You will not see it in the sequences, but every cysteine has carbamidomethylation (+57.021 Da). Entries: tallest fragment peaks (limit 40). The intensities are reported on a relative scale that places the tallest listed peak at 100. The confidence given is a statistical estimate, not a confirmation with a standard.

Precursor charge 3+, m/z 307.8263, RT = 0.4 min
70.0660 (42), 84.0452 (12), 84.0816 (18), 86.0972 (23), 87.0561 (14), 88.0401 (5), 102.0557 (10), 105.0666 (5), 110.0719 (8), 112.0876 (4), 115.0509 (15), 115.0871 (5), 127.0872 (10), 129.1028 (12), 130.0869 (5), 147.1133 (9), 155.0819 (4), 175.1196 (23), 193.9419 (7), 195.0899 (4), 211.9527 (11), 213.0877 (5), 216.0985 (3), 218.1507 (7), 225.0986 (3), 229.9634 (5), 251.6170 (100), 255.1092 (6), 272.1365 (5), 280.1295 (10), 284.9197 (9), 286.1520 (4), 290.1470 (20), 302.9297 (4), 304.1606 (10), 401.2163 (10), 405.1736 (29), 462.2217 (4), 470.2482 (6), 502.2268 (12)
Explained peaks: 175.1196 (y1+), 470.2482 (y4+), 304.1606 (y5++), 86.0972 (imm(L/I)), 87.0561 (imm(N)), 110.0719 (imm(H)), 112.0876 (imm(R-NH3))
Peptide candidates:
- LNSHSHAR [likely]
Precursor neutral mass: 920.457 Da

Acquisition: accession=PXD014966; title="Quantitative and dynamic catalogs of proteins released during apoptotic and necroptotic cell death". In terms of species, the sample is from Homo sapiens. Recorded for this sample: treatment: vehicle (DMSO); time: 7 h; method: label-free. The digesting enzyme was trypsin. The fragmentation method was HCD.